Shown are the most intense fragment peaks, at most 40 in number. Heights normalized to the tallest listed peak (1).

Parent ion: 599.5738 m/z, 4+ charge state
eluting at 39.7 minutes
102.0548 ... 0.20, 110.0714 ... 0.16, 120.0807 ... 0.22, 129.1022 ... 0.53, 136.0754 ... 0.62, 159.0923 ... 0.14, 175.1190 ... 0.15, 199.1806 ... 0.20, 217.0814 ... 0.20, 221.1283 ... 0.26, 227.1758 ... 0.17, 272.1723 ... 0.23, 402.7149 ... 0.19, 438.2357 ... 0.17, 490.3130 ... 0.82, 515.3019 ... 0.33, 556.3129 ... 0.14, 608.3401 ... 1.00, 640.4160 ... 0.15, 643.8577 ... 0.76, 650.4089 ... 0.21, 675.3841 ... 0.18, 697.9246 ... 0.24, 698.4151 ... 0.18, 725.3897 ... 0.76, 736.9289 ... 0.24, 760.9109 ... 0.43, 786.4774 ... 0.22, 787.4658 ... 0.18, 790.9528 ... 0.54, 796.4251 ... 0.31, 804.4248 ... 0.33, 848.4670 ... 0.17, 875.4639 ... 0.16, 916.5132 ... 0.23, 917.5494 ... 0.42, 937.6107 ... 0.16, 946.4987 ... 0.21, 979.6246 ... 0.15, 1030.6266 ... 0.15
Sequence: TFKAGGLEAAYAWIEHHLKPR
Conf.: 99%
Elemental formula: C112H167N31O28
Theoretical neutral mass: 2394.2597 Da
Precursor mass error: +2.7 ppm
Share of listed intensity explained: 61%
Bond coverage: 12 of 20
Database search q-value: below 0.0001
Protein match: Uncharacterized protein (Amuc_2160, B2UPT9)
Position in protein: 69-89
Protein's organism: Akkermansia muciniphila
Measured neutral mass: 2394.266 Da
Stretches of unproven order: T1-L7, H17-K19
Peaks accounted for: Imm-E (102.05); Imm-H (110.07); Imm-F (120.08); Imm-Y (136.08); Imm-W (159.09); y1 (175.12); a2 (221.13); y2 (272.17); b8++ (402.71); b9++ (438.24); y8++ (515.30); y9++ (608.34); y10++ (643.86); y5 (650.41); b7 (675.38); y11++ (725.39); y12++ (760.91); y6 (787.47); y13++ (796.43); b8 (804.42); b9 (875.46); y7 (916.51); b10 (946.50)

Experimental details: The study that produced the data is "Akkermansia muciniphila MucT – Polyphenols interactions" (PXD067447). The biological source of the sample is Akkermansia muciniphila ATCC BAA-835. Sample conditions: strain: MucT (ATCC BAA-835); material: cells; medium: basal medium; treatment: vehicle control; time: 21 h. Digestion: trypsin. Instrument and fragmentation method: Orbitrap Exploris 480, HCD.